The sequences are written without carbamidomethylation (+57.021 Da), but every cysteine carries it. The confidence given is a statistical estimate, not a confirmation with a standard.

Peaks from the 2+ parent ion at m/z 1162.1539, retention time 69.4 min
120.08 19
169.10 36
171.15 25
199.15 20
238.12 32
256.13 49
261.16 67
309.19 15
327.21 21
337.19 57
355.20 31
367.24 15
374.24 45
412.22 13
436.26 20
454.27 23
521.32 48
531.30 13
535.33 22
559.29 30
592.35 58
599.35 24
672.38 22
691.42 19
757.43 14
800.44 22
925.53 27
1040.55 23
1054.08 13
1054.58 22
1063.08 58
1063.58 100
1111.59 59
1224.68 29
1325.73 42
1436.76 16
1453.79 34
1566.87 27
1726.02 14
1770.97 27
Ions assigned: 261.16 -> y2 +NK, 374.24 -> y3 +I, 521.32 -> y4 +F, 592.35 -> y5 +A, 691.42 -> y6 +V, 925.53 -> y8 +SF, 1040.55 -> y9 +D, 1111.59 -> y10 +A, 1224.68 -> y11 +I, 1325.73 -> y12 +T, 1453.79 -> y13 +Q, 1566.87 -> y14 +L, 1770.97 -> y16 +GF, 1063.08 -> y20^2, 199.15 -> b2 +VV, 367.24 -> b4 +PA, 454.27 -> b5 +S, 757.43 -> b8 +VGF, 1436.76 -> y13-NH3, 1054.08 -> y20-H2O^2, 1054.58 -> y20-NH3^2, 436.26 -> b5-H2O, 535.33 -> b6-H2O, 171.15 -> a2, 169.10 -> internal PA, 238.12 -> internal PAS-H2O, 256.13 -> internal PAS, 355.20 -> internal VPAS, 412.22 -> internal PASVG, 559.29 -> internal PASVGF, 120.08 -> F immonium, 1063.58 -> y20^2+i
Proposed sequence: VVPASVGFLQTIADSFVAFINK 0.99
Formula: C110H171N25O30 | Precursor mass error: +13.3 ppm | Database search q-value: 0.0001 | Source protein: NAD(P)H-dependent oxidoreductase (RAK27_02740, A0AAW9JMD9) | Protein positions: 157-178 | Residues whose order the peaks leave open: P3-A4, G7-F8, S15-F16, N21-K22

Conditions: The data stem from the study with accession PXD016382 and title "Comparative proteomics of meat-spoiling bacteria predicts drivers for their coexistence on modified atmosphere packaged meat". Recorded for this sample: material: bacterial cells; medium: meat simulation medium; time: exponential growth phase. For digestion, trypsin was used. Run on Q Exactive HF-X, fragmented with HCD.